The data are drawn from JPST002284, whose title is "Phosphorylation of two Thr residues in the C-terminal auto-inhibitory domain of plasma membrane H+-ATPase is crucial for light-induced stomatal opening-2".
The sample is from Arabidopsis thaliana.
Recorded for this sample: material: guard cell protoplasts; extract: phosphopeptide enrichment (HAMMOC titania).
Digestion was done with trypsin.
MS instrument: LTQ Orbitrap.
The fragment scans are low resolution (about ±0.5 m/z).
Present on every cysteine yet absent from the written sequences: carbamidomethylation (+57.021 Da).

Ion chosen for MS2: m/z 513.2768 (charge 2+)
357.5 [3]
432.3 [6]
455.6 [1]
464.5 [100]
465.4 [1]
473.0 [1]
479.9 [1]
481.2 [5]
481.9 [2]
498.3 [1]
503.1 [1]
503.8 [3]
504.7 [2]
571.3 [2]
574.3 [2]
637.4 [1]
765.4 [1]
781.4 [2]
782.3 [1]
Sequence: M(+15.99)LKLS(+79.97)PIK - secure
Explained intensity: 79%
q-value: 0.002
Fragment annotation: 357.5 -> y3+, 464.5 -> precursor-H3PO4++, 571.3 -> b5-H3PO4+, 781.4 -> b7-H3PO4+, 782.3 -> b7-H3PO4+ isotope